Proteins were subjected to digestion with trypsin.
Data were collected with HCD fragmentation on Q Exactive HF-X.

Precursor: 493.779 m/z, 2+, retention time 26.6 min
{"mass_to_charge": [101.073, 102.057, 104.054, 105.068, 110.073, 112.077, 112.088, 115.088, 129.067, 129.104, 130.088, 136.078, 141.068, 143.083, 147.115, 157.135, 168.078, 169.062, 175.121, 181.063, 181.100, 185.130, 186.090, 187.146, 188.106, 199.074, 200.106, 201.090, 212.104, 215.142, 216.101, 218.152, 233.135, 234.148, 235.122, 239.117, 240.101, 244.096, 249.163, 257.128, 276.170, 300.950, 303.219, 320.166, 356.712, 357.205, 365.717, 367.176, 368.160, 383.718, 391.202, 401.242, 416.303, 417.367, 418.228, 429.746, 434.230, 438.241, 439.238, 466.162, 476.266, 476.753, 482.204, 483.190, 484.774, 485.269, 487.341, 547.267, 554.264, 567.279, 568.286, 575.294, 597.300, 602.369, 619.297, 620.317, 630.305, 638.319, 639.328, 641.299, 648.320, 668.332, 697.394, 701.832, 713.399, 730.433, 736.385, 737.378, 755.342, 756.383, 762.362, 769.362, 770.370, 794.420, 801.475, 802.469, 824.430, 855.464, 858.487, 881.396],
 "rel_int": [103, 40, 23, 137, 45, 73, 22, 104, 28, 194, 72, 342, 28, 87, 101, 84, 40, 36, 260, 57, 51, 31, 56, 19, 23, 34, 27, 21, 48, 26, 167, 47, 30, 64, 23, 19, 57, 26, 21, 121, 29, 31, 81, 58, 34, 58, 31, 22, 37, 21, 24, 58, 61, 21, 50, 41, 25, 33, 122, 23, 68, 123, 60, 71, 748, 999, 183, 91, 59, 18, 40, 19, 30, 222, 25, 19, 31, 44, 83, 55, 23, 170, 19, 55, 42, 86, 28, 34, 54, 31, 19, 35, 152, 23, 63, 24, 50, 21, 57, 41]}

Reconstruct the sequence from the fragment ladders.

Precursor m/z 493.779, charge 2+, neutral mass 985.543 Da.

y series | from C-terminus | start H2O + H+ (19.018):
y1 175.121: +156.103 = R
y2 303.219: +128.098 = K
y3 416.303: +113.084 = L/I
y4 487.341: +71.038 = A
y5 602.369: +115.028 = D
y6 730.433: +128.064 = Q
y7 801.475: +71.042 = A
y8 858.487: +57.012 = G
From the end of the y ladder to the whole peptide (MH+): 128.06 = Q

b series, read from the N-terminus, starting from a proton (1.007):
b2 186.090: +185.083 = a gap (could be A + N, or G + Q, in either order)
b3 257.128: +71.038 = A

Record: peptide QGAQDALKR, matched; mass 985.530 Da, calculated. These steps cannot tell L from I.

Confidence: 0.99
Fragment matches:
- 101.073: a1
- 112.088: R-NH3 immonium
- 129.067: internal-GA
- 157.135: internal-AL-CO
- 168.078: b2-H2O
- 169.062: b2-NH3
- 175.121: y1
- 185.130: internal-AL
- 186.090: b2
- 200.106: internal-AQ
- 216.101: internal-QD-CO
- 239.117: b3-H2O
- 240.101: b3-NH3
- 244.096: internal-QD
- 257.128: b3
- 303.219: y2
- 356.712: y6-H2O++
- 357.205: y6-NH3++
- 365.717: y6++
- 367.176: b4-H2O
- 368.160: b4-NH3
- 401.242: y7++
- 416.303: y3
- 429.746: y8++
- 482.204: b5-H2O
- 483.190: b5-NH3
- 484.774: p-H2O++
- 485.269: p-NH3++
- 487.341: y4
- 602.369: y5
- 713.399: y6-NH3
- 730.433: y6
- 794.420: b8-H2O
- 801.475: y7
- 858.487: y8